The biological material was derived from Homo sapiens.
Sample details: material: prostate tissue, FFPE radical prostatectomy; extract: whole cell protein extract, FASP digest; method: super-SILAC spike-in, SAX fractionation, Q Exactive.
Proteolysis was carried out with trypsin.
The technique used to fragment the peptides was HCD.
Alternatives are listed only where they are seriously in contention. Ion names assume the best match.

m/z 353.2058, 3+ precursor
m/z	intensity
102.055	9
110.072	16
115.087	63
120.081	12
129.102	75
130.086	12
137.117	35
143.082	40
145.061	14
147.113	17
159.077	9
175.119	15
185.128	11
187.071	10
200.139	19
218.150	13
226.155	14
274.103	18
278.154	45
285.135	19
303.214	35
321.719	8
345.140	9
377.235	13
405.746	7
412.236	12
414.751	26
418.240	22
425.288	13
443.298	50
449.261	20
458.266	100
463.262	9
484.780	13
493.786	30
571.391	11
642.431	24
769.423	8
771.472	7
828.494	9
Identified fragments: 458.266 y_9^2+, 129.102 y_1-H2O, 115.087 a_2, 443.298 y_4, 143.082 b_2, 493.786 y_10^2+, 414.751 y_8^2+, 642.431 y_6, 449.261 y_9-H2O^2+, 200.139 y_2-H2O, 274.103 int(SGE), 147.113 y_1, 226.155 int(KP), 145.061 int(SG), 218.150 y_2, 425.288 y_4-H2O, 377.235 y_7-H2O^2+, 484.780 y_10-H2O^2+, 130.086 y_1-NH3, 571.391 y_5, 187.071 int(GE), 159.077 int(AS), 102.055 imm. E, 828.494 y_8, 345.140 int(ASGE), 321.719 y_6^2+, 771.472 y_7, 405.746 y_8-H2O^2+
Candidate sequences:
1. AASGEAKPKAK [very high]
Modified residues: none
Calculated mass: 1056.5928 Da
Intensity explained: 73%